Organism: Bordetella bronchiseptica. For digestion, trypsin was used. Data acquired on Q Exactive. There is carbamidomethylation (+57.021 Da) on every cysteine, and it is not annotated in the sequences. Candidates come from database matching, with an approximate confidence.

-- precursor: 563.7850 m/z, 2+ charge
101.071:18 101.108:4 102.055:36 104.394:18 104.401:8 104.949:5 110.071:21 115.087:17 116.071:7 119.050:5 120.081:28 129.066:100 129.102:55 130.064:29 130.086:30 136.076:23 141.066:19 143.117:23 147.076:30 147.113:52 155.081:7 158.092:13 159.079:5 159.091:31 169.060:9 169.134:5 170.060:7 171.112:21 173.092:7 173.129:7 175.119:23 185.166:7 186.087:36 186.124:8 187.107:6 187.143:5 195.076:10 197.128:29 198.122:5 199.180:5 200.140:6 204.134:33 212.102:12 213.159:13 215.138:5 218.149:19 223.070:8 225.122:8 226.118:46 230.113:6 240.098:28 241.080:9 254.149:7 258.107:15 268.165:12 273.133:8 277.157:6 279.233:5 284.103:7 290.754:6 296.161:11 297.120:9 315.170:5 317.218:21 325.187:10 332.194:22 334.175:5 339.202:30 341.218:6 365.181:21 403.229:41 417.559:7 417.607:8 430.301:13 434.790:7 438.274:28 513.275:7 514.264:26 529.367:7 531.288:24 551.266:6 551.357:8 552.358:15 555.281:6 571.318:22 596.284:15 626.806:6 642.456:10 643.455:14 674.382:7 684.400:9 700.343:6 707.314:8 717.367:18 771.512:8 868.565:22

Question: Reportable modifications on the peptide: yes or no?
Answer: Yes, this peptide carries cyclisation to pyroglutamate on the N-terminus.

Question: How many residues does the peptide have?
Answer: 10 residues in total.

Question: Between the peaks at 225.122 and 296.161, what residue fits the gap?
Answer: Observed 71.039, residue mass 71.037, matched to alanine (A).

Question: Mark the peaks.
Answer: {"y1": 147.113, "y2": 218.149, "y3": 332.194, "y4": 403.229, "y5": 531.288, "y6": 717.367, "b2": 225.122, "b3": 296.161, "b5": 596.284, "y1-H2O": 129.102, "y1-NH3": 130.086, "y2-H2O": 200.140, "y3-NH3": 315.170, "y5-NH3": 514.264, "y6-NH3": 700.343, "b6-NH3": 707.314, "a2": 197.128, "a3": 268.165, "Imm-Q": 101.071, "Imm-K": 101.108, "Imm-W": 159.091}

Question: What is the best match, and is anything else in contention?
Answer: (-17.03)-QLANWQANAK
How sure: 0.99
Probably mixed in: EQPQLVILGK/2 at m/z 562.84, with y2 204.134, b2 258.107, y3 317.218, y4 430.301, y5 529.367, y6 642.456